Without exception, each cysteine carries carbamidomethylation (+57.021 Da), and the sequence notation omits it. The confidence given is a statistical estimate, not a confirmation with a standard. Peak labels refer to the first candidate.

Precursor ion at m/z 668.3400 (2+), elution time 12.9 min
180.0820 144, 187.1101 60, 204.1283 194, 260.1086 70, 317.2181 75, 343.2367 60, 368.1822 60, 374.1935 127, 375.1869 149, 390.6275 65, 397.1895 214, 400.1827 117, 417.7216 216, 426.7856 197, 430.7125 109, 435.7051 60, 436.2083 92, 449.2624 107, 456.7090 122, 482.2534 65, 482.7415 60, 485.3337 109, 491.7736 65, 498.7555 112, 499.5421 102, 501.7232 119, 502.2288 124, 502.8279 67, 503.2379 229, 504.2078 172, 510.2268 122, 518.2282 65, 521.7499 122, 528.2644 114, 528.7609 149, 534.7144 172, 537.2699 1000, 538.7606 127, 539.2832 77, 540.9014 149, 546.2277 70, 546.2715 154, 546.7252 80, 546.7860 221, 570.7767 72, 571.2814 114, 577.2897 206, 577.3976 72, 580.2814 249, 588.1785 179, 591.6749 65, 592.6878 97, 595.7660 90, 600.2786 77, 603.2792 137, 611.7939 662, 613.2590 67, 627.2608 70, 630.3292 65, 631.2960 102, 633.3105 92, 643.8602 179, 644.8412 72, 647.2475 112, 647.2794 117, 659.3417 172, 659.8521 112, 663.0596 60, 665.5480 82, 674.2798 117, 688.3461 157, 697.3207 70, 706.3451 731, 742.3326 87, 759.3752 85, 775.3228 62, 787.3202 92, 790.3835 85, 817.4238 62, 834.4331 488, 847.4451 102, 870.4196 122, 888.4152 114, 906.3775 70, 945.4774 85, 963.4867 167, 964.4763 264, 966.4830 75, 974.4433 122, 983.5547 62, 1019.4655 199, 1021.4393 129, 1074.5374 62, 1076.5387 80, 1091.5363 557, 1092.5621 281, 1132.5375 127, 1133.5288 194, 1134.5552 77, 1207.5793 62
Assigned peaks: 187.1101 y2-NH3, 260.1086 internal MQ, 317.2181 y3, 417.7216 y7^2, 435.7051 b7-H2O^2, 482.2534 y8^2, 501.7232 b8-NH3^2, 502.2288 b4, 510.2268 b8^2, 518.2282 internal KEEM, 537.2699 y9-H2O^2, 546.2715 y9^2, 603.2792 y10-NH3^2, 611.7939 y10^2, 630.3292 b5, 659.3417 parent-H2O^2, 688.3461 y6-H2O, 706.3451 y6, 742.3326 b6-NH3, 759.3752 b6, 817.4238 y7-NH3, 834.4331 y7, 870.4196 b7-H2O, 888.4152 b7, 945.4774 y8-H2O, 963.4867 y8, 1019.4655 b8, 1091.5363 y9, 1132.5375 b9
Interpretation: LMQEKEEMIGK
Est. probability: 99%
Error: +6.0 ppm
Bonds covered: 9 of 10
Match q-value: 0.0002
Order not shown by the fragments: G10-K11

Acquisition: Organism: Ovis aries. Enzyme used for proteolysis: trypsin. Measurements were performed with timsTOF Pro as the instrument.